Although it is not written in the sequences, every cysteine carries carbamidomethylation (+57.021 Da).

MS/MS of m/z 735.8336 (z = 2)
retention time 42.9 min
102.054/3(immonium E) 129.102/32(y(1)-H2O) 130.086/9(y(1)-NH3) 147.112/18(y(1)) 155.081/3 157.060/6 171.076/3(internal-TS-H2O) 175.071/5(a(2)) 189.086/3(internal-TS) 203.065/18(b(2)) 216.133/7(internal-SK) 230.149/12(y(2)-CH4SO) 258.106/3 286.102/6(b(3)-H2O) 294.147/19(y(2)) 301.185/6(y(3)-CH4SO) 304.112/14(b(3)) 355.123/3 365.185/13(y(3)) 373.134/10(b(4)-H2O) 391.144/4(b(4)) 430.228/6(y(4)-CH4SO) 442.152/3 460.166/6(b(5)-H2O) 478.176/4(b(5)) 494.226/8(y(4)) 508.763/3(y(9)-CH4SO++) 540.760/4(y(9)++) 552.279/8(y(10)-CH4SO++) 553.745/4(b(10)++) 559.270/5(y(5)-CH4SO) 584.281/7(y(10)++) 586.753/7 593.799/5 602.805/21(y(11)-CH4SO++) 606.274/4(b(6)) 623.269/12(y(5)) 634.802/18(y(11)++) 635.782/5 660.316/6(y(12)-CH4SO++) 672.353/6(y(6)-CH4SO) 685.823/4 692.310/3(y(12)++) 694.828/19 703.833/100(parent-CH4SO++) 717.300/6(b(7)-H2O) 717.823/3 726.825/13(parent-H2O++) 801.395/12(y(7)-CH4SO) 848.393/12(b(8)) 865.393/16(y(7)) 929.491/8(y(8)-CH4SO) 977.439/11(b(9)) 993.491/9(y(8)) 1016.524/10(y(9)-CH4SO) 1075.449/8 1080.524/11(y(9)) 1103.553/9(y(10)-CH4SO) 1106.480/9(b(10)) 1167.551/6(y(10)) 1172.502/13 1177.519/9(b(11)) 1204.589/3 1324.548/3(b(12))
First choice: SDTSSKEIEEAM[Oxidation]K
Confidence: secure
Other contenders: none found
Modified residues: oxidation on M12; Protein: Serine/arginine-rich splicing factor 11 (SRSF11, Q05519); Species: Homo sapiens; Measured neutral mass: 1469.653 Da; Residues the ladder does not order: E7-I8

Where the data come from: Origin (species): Homo sapiens. enzyme=trypsin. Acquired with HCD fragmentation.